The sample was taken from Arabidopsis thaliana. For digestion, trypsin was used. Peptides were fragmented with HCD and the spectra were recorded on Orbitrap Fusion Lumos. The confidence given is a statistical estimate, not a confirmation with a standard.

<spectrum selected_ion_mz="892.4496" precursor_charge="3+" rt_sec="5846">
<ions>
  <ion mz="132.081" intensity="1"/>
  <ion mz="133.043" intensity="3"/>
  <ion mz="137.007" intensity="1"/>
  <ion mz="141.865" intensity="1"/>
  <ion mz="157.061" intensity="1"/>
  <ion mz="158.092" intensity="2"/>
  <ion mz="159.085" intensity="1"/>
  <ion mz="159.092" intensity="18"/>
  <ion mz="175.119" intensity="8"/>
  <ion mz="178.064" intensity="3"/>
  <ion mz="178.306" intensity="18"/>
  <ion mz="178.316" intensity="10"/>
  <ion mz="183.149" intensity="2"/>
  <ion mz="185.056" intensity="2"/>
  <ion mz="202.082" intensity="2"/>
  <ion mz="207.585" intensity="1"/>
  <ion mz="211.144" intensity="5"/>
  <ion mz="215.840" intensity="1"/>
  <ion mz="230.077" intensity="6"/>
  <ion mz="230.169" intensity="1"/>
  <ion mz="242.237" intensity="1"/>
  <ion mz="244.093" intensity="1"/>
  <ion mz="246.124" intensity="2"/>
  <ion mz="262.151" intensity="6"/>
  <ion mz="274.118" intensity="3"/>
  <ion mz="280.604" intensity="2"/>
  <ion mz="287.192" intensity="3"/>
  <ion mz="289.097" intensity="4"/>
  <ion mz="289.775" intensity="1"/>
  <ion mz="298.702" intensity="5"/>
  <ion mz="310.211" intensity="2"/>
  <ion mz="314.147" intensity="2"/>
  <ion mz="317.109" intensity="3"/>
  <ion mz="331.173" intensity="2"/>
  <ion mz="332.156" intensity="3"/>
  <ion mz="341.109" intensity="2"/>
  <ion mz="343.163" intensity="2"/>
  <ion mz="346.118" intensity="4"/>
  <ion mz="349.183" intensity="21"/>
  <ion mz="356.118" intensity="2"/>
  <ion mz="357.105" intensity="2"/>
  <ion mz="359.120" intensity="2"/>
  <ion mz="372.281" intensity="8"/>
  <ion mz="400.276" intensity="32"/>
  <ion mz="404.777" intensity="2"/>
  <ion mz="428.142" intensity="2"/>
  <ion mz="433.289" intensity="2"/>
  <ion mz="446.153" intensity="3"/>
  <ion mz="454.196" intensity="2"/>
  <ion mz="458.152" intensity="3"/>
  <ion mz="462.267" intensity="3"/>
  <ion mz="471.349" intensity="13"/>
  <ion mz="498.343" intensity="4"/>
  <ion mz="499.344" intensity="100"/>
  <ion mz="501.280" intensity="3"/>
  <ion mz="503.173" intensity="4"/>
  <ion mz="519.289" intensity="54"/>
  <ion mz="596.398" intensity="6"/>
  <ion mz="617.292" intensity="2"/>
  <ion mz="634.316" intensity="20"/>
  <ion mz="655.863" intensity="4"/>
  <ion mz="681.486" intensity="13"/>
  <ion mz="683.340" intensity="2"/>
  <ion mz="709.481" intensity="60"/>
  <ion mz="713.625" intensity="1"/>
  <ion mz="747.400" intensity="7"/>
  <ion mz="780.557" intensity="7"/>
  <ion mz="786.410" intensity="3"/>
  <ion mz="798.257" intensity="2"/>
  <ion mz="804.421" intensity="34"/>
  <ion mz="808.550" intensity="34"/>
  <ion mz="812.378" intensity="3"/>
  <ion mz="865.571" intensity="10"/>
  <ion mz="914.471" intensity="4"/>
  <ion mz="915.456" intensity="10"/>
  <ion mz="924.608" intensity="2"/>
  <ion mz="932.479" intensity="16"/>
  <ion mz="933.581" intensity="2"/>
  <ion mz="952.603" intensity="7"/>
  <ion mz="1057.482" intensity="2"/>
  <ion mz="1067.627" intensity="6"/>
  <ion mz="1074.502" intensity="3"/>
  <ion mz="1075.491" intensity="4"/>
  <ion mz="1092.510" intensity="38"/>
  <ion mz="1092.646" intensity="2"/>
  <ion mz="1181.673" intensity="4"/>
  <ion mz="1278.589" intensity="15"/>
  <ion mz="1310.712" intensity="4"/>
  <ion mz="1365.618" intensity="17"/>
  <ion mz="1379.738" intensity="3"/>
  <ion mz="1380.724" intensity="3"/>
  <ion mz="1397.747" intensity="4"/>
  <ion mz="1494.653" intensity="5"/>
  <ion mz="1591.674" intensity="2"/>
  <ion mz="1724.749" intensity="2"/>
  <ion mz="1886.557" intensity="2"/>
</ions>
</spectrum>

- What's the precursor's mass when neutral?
  M = (m/z − 1.00728) × 3 = 2674.327 Da.

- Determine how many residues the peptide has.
  A total of 23 residues.

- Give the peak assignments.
  133.043: imm C(cam)
158.092: y1-NH3
159.092: imm W
175.119: y1
183.149: internal PL-CO
202.082: internal N[Deamidated]N-CO
211.144: internal PL
230.077: internal N[Deamidated]N
230.169: intact tag
244.093: internal NE
246.124: internal SW-CO
262.151: y2
274.118: internal SW
287.192: b1
289.097: internal C[Carbamidomethyl]Q
310.211: internal LVP
317.109: internal SN[Deamidated]N
331.173: y3-H2O
332.156: y3-NH3
341.109: internal N[Deamidated]NE-H2O
343.163: internal GLDG
346.118: internal C[Carbamidomethyl]QG
349.183: y3
359.120: internal N[Deamidated]NE
372.281: a2
400.276: b2
446.153: internal SN[Deamidated]NE
462.267: y4
471.349: a3
499.344: b3
501.280: y5-H2O
519.289: y5
596.398: b4
617.292: y6-NH3
634.316: y6
681.486: a5
709.481: b5
747.400: y7
780.557: a6
786.410: y8-H2O
804.421: y8
808.550: b6
865.571: b7
914.471: y9-H2O
915.456: y9-NH3
924.608: a8
932.479: y9
952.603: b8
1067.627: b9
1074.502: y10-H2O
1075.491: y10-NH3
1092.510: y10
1181.673: b10
1278.589: y11
1310.712: b11
1365.618: y12
1379.738: b12-H2O
1380.724: b12-NH3
1397.747: b12
1494.653: y13
1591.674: y14-NH3

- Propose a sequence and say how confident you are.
  [TMT6plex]-GLVPLVGSN[Deamidated]NESWC[Carbamidomethyl]QGLDGLSSR
ID confidence: probable